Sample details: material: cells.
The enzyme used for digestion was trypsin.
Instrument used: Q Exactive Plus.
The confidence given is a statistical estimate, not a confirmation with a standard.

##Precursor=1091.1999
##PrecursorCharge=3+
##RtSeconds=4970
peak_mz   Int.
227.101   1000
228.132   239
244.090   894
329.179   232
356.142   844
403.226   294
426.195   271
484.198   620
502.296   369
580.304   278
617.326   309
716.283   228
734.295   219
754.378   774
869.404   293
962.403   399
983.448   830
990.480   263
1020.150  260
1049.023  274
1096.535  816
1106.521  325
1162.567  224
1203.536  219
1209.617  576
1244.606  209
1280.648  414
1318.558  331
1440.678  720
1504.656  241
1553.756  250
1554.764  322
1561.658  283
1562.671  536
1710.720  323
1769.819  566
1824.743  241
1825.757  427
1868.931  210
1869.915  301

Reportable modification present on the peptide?
Yes. Reportable: carbamidomethylation on C17.

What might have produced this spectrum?
- LTPEEQSYLDVQVSELC[+57.0215]ALLNDHDVVER, high, 99%

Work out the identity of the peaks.
227.101 internal PE; 356.142 internal PEE; 983.448 y8+; 1096.535 y9+; 754.378 y6+; 1440.678 y12+; 484.198 internal PEEQ; 1209.617 y10+; 1769.819 y15+; 1280.648 y11+; 502.296 y4+; 1554.764 y13+ isotope; 617.326 y5+; 403.226 y3+; 869.404 y7+; 426.195 y7-H2O++; 990.480 y17-NH3++; 1553.756 y13+; 228.132 internal VQ; 1162.567 y20++; 734.295 internal PEEQSY; 1868.931 y16+

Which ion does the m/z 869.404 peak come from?
The ion observed at m/z 869.404 is y7+. It represents the last 7 residues (DHDVVER), charge 1+.

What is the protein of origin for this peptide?
Acyl-CoA dehydrogenase/oxidase N-terminal domain-containing protein (PTTT1_LOCUS48436, A0A8J9SFM7), residues 67 to 94.